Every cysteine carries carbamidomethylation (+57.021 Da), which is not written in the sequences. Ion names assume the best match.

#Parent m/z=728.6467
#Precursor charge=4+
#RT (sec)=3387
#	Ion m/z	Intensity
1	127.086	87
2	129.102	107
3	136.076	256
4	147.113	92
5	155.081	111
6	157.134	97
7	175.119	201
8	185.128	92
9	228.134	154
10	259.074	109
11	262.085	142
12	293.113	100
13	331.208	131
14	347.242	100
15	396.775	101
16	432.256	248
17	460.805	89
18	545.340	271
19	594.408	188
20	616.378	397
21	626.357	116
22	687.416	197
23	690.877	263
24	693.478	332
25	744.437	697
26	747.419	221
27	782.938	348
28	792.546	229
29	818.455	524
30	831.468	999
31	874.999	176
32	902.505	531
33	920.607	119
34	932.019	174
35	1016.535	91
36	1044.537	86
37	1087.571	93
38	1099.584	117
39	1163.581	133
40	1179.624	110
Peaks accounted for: y9 831.468 | y8 744.437 | y10 902.505 | b15++ 818.455 | y6 616.378 | b14++ 782.938 | b6 693.478 | y5 545.340 | b12++ 690.877 | y4 432.256 | b7 792.546 | b13++ 747.419 | y1 175.119 | y7 687.416 | b5 594.408 | b16++ 874.999 | b17++ 932.019 | internal VQ 228.134 | internal NM[Oxidation] 262.085 | y12 1163.581 | y3 331.208 | b8 920.607 | y12-CH4SO 1099.584 | b11++ 626.357 | b7++ 396.775 | b6++ 347.242 | internal LA-CO 157.134 | internal LA 185.128 | b8++ 460.805
Assignment: KRPIVVVQSEDELAAINM[Oxidation]ASGAALTGVR (almost certain)
Formula: C124H215N37O41S | Calculated mass: 2910.5597 Da | Bond coverage: 20 of 27 | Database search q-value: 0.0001

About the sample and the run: Experimental condition: organism: Metallosphaera javensis; material: whole cells; treatment: none (host monoculture). Proteolysis: trypsin. Fragmentation by HCD; spectra measured on Orbitrap Exploris 480.